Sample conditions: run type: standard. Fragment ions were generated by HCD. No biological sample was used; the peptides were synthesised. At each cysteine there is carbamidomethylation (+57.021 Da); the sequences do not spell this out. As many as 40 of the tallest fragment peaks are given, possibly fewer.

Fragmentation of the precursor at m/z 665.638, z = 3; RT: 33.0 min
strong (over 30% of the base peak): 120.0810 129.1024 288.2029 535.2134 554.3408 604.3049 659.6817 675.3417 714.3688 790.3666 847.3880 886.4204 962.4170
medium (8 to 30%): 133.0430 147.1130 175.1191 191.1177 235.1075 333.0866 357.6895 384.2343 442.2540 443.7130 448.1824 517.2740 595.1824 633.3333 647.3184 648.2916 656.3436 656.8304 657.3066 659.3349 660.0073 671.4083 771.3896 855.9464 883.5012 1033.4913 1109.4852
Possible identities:
1. GRVAGLCGDFDGDASNDLR - almost certain, 99%
Monoisotopic mass: 1993.8912 Da
Bond coverage: 13 of 18
Order not fixed by the main ion series: G1-A4, G5-L6, N16-D17
Labelled peaks:
- 120.0810: imm(F)
- 133.0430: imm(C(cam))
- 175.1191: y1
- 288.2029: y2
- 333.0866: CGD internal
- 357.6895: b7++
- 384.2343: b4
- 443.7130: b9++
- 517.2740: y4
- 554.3408: b6
- 604.3049: y5
- 675.3417: y6
- 714.3688: b7
- 771.3896: b8
- 790.3666: y7
- 847.3880: y8
- 886.4204: b9
- 962.4170: y9
- 1033.4913: b10
- 1109.4852: y10